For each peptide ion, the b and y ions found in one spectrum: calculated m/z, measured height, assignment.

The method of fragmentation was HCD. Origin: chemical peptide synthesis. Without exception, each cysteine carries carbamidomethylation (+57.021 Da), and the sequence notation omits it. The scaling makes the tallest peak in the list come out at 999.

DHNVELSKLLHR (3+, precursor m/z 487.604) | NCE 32
[175.119, 519] y1+
[213.135, 20] y3++
[253.093, 859] b2+
[269.677, 130] y4++
[298.127, 20] b5++
[312.178, 330] y2+
[333.724, 120] y5++
[367.136, 260] b3+
[377.240, 150] y6++
[398.185, 20] b7++
[425.262, 879] y3+
[433.782, 130] y7++
[466.204, 270] b4+
[498.303, 110] y8++
[518.775, 50] b9++
[538.346, 999] y4+
[547.838, 170] y9++
[595.247, 450] b5+
[604.859, 440] y10++
[666.441, 270] y5+
[708.331, 200] b6+
[753.473, 390] y6+
[795.363, 120] b7+
[866.557, 150] y7+
[923.458, 30] b8+
[995.600, 130] y8+

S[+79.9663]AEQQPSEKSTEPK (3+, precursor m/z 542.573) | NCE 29
[147.113, 70] y1+
[244.166, 809] y2+
[453.232, 70] y8++
[501.759, 999] y9++
[561.288, 230] y5+
[565.788, 130] y10++
[629.817, 839] y11++
[689.383, 80] y6+
[694.339, 609] y12++
[729.857, 310] y13++
[818.425, 90] y7+
[905.457, 70] y8+
[1002.510, 579] y9+

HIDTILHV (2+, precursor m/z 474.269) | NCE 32
[118.086, 20] y1+
[251.150, 589] b2+
[255.145, 999] y2+
[366.177, 90] b3+
[368.229, 170] y3+
[415.730, 200] b7++
[467.225, 230] b4+
[481.313, 20] y4+
[580.309, 589] b5+
[582.361, 60] y5+
[693.393, 649] b6+
[697.388, 270] y6+
[810.472, 150] y7+
[830.452, 20] b7+

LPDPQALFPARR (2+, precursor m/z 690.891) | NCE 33
[175.119, 60] y1+
[326.171, 20] b3+
[499.310, 20] y4+
[528.309, 999] y9++
[585.823, 40] y10++
[634.349, 40] y11++
[646.378, 20] y5+
[759.462, 10] y6+
[830.500, 20] y7+
[882.472, 10] b8+
[1055.611, 10] y9+
[1206.663, 20] b11+

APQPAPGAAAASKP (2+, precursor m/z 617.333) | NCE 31
[116.071, 150] y1+
[169.097, 210] b2+
[244.166, 70] y2+
[297.156, 300] b3+
[331.198, 30] y3+
[385.214, 220] y9++
[394.208, 120] b4+
[402.235, 40] y4+
[465.246, 200] b5+
[469.259, 60] y11++
[473.272, 30] y5+
[533.288, 30] y12++
[544.309, 40] y6+
[581.814, 140] y13++
[619.320, 20] b7+
[672.367, 40] y8+
[690.357, 50] b8+
[761.394, 80] b9+
[769.420, 360] y9+
[832.431, 110] b10+
[840.457, 80] y10+
[903.468, 140] b11+
[937.510, 999] y11+
[990.500, 160] b12+
[1065.569, 70] y12+
[1118.595, 30] b13+

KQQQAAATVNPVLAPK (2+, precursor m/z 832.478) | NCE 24
[147.113, 20] y1+
[244.166, 999] y2+
[257.161, 70] b2+
[315.203, 410] y3+
[385.219, 120] b3+
[428.287, 160] y4+
[513.278, 100] b4+
[520.778, 80] b10++
[569.304, 80] b11++
[584.315, 230] b5+
[618.838, 230] b12++
[624.408, 210] y6+
[655.352, 210] b6+
[675.380, 130] b13++
[704.401, 60] y14++
[710.899, 120] b14++
[726.389, 220] b7+
[738.451, 210] y7+
[759.425, 260] b15++
[768.431, 420] y15++
[827.437, 110] b8+
[837.519, 170] y8+
[926.505, 170] b9+
[938.567, 360] y9+
[1009.604, 410] y10+
[1040.548, 280] b10+
[1080.641, 400] y11+
[1151.678, 300] y12+
[1236.670, 110] b12+
[1279.737, 200] y13+
[1349.754, 220] b13+
[1407.795, 200] y14+
[1420.791, 490] b14+

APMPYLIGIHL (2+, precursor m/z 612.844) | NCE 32
[169.097, 519] b2+
[269.161, 330] y2+
[300.138, 110] b3+
[382.245, 50] y3+
[397.190, 20] b4+
[439.266, 190] y4+
[463.279, 400] y8++
[528.799, 70] y9++
[552.350, 180] y5+
[577.326, 20] y10++
[665.434, 160] y6+
[673.338, 20] b6+
[828.498, 140] y7+
[843.443, 20] b8+
[925.551, 999] y8+
[956.527, 30] b9+
[1056.591, 170] y9+
[1153.644, 20] y10+

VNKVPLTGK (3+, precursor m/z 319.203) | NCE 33
[147.113, 450] y1+
[204.134, 599] y2+
[214.119, 70] b2+
[258.163, 70] y5++
[305.182, 999] y3+
[342.214, 300] b3+
[376.737, 60] b7++
[418.266, 240] y4+
[441.282, 220] b4+
[515.319, 709] y5+
[538.335, 30] b5+
[614.387, 140] y6+
[752.466, 10] b7+